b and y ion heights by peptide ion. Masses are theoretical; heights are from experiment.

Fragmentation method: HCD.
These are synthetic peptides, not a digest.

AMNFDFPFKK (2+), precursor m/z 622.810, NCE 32
147.113:27 <y1> / 203.085:54 <b2> /
275.208:22 <y2> / 317.128:36 <b3> /
422.276:9 <y3> / 464.196:4 <b4> /
464.750:9 <y7++> / 519.329:86 <y4> /
521.771:29 <y8++> / 579.223:5 <b5> /
587.292:11 <y9++> / 666.397:73 <y5> /
781.424:64 <y6> / 928.493:61 <y7> /
1042.536:100 <y8> / 1173.576:3 <y9>

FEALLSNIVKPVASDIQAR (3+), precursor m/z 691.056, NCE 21
175.119:1 <y1> / 246.156:1 <y2> /
277.118:48 <b2> / 348.155:26 <b3> /
374.215:1 <y3> / 380.701:1 <y7++> /
461.239:18 <b4> / 478.762:29 <y9++> /
487.299:3 <y4> / 542.809:23 <y10++> /
558.327:3 <b10++> / 574.324:13 <b5> /
592.343:12 <y11++> / 602.326:3 <y5> /
606.853:2 <b11++> / 648.885:6 <y12++> /
656.387:4 <b12++> / 661.356:2 <b6> /
689.358:8 <y6> / 705.907:12 <y13++> /
749.423:57 <y14++> / 760.395:9 <y7> /
775.398:2 <b7> / 792.935:1 <b15++> /
805.965:57 <y15++> / 859.463:2 <y8> /
862.507:28 <y16++> / 888.483:5 <b8> /
898.025:100 <y17++> / 956.516:18 <y9> /
962.547:6 <y18++> / 987.551:11 <b9> /
1115.646:4 <b10>

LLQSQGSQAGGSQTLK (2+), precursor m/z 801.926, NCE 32
147.113:21 <y1> / 227.175:36 <b2> /
260.197:12 <y2> / 355.234:33 <b3> /
361.245:14 <y3> / 442.266:13 <b4> /
489.303:6 <y4> / 576.335:14 <y5> /
633.357:12 <y6> / 690.378:58 <y7> /
761.415:58 <y8> / 889.474:14 <y9> /
976.506:29 <y10> / 1033.527:100 <y11> /
1161.586:22 <y12> / 1248.618:73 <y13> /
1376.676:12 <y14>

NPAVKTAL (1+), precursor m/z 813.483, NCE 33
212.103:90 <b2> / 283.140:100 <b3> /
382.208:68 <b4> / 432.282:56 <y4> /
510.303:14 <b5> / 531.350:17 <y5> /
611.351:44 <b6> / 682.388:25 <b7> /
699.440:14 <y7>